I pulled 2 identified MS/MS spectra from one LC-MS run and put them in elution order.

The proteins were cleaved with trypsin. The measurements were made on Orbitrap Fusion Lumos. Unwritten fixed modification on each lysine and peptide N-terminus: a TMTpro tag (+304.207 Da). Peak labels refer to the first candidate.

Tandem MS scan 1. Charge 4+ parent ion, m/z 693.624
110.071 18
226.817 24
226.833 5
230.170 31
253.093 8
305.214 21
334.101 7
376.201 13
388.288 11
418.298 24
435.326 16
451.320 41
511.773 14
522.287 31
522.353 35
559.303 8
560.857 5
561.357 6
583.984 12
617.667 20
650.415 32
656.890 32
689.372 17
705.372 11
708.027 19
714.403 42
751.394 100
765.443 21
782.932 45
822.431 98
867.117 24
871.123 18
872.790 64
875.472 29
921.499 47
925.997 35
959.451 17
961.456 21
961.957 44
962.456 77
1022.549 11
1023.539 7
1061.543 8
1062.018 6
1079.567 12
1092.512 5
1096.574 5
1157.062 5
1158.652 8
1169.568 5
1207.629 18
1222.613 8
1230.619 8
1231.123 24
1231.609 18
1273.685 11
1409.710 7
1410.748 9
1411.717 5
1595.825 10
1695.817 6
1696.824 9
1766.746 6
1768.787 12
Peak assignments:
y1 +K: 451.320
y2 +A: 522.353
y3 +Q: 650.415
y4 +D: 765.443
y6²⁺ +KD: 656.890
y7²⁺ +D: 714.403
y8²⁺ +H: 782.932
y8³⁺: 522.287
y10²⁺ +GQ: 875.472
y10³⁺: 583.984
y11²⁺ +T: 925.997
y11³⁺: 617.667
b1 +L: 418.298
b3 +W(diox)D: 751.394
b4 +A: 822.431
b5 +V: 921.499
b6 +T: 1022.549
b7 +G: 1079.567
b8 +Q: 1207.629
b13²⁺: 1061.543
b13³⁺: 708.027
p-NH3⁴⁺: 689.372
int HD: 253.093
int W(diox)D: 334.101
imm. H: 110.071
cleaved tag: 305.214
Possible peptides:
1) LW(diox)DAVTGQHDKDDQAK [90%]
Modified residues: dioxidation on W2
Share of listed intensity explained: 57%

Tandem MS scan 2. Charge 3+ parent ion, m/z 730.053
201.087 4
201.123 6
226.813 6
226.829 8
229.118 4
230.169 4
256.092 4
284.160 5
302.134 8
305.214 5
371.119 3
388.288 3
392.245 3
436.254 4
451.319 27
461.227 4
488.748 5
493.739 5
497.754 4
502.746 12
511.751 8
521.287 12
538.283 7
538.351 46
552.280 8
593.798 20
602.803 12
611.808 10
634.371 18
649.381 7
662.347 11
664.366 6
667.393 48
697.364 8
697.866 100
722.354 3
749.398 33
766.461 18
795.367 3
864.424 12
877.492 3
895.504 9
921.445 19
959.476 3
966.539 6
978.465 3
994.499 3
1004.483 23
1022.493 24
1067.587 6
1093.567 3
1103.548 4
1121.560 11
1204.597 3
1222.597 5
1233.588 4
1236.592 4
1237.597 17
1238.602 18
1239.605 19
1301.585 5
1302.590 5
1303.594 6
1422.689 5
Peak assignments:
y1 +K: 451.319
y2 +S: 538.351
y3 +E: 667.393
y4 +V: 766.461
y5 +E: 895.504
y6 +A: 966.539
y7 +T: 1067.587
b1 +S: 392.245
b2 +E: 521.287
b3 +L: 634.371
b4 +D: 749.398
b5 +N(deam): 864.424
b6 +G: 921.445
b7 +T: 1022.493
b8 +V: 1121.560
b11 +TAE: 1422.689
y3-H2O: 649.381
y5-H2O: 877.492
b7-H2O: 1004.483
b8-H2O: 1103.548
b9-H2O: 1204.597
a7: 994.499
a8: 1093.567
int AE: 201.087
int TV: 201.123
int LD: 229.118
int TAE: 302.134
cleaved tag: 305.214
Possible peptides:
1) SELDN(deam)GTVTAEVESK [99%]
Modified residues: deamidation on N5
Share of listed intensity explained: 51%